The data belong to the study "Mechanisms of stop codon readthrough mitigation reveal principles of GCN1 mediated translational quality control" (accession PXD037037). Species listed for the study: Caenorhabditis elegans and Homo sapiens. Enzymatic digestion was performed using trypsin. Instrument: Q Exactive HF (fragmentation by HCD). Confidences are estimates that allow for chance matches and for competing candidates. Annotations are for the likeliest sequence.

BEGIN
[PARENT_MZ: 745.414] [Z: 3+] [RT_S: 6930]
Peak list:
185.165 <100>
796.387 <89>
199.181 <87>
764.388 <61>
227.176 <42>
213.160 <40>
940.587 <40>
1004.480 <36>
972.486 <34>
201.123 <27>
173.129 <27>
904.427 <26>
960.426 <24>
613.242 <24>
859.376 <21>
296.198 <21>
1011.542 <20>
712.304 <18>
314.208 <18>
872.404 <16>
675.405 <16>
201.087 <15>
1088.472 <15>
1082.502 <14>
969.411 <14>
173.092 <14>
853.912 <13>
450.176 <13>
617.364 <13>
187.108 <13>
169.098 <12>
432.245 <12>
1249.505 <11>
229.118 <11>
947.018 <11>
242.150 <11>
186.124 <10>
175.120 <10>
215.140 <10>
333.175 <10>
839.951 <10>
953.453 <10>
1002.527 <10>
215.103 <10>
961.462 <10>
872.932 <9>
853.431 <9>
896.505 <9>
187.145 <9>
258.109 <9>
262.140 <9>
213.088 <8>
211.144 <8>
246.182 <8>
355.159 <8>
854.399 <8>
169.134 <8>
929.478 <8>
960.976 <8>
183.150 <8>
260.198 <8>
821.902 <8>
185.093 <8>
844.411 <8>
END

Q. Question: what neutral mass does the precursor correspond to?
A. A neutral mass of 2233.220 Da follows from (m/z − 1.00728) × 3.

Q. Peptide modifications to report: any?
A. Yes, this peptide has carbamidomethylation on C6 and carbamidomethylation on K15.

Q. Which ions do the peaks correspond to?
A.
- 262.140: y2 +DK
- 333.175: y3 +A
- 432.245: y4 +V
- 617.364: y5 +K[+57.0215]
- 940.587: y8 +PLI
- 839.951: y14 2+
- 896.505: y15 2+ +L
- 947.018: y16 2+ +T
- 1011.542: y17 2+ +E
- 213.160: b2 +LV
- 1002.527: y17-H2O 2+
- 185.165: a2
- 314.208: a3

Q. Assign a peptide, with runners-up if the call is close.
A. LVETLC[+57.0215]AEHQIPLIK[+57.0215]VADK
Posterior probability: 0.90